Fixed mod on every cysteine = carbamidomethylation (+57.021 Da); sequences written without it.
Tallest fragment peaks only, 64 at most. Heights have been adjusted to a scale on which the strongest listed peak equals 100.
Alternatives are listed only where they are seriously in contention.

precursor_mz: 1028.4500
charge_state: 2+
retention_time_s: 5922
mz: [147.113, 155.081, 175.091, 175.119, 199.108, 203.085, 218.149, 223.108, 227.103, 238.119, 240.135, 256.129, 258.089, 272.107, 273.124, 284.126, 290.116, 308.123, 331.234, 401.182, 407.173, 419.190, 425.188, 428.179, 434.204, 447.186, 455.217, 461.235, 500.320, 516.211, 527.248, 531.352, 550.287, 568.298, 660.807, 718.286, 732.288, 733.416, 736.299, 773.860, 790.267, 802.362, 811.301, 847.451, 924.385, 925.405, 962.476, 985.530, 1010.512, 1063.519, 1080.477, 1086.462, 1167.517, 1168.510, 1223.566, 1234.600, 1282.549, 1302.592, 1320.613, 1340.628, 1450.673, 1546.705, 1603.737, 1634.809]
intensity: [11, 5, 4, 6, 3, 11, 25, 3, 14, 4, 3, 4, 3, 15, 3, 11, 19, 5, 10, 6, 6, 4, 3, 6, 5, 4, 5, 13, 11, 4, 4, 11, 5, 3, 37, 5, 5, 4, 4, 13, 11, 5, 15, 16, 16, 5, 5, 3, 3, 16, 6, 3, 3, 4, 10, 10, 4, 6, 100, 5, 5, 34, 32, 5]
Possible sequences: {"MASYGPEPCTDNSDSLIAK": 0.99}
Molecular formula: C85H134N22O33S2
Share of listed intensity explained: 69%
Backbone bonds with an ion: 14 of 18
Organism: Homo sapiens
Precursor neutral mass: 2054.885 Da
Order taken from the database: M1-A2, P6-E7, S13-D14, S15-L16
Identified fragments: 1320.613 y12, 660.807 y12(2+), 1546.705 y14, 1603.737 y15, 218.149 y2, 290.116 b3, 847.451 y8, 1063.519 y10, 272.107 b3-H2O, 227.103 int(PE), 773.860 y14(2+), 203.085 b2, 147.113 y1, 531.352 y5, 284.126 int(GPE), 1223.566 y11, 331.234 y3, 1302.592 y12-H2O, 962.476 y9, 155.081 int(GP), 802.362 y15(2+), 718.286 b7-H2O, 308.123 int(SYG), 736.299 b7, 175.091 a2, 447.186 int(YGPE), 733.416 y7, 199.108 int(PE-CO), 258.089 int(PC)

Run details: The material is from Homo sapiens. The sample: strain: OVISE; material: cultured cells; genotype: ARID1A mutant with tet-inducible wild-type ARID1A; treatment: vehicle (DMSO); time: 96 h; medium: RPMI 1640 with 10% fetal calf serum. Which fragmentation method? HCD.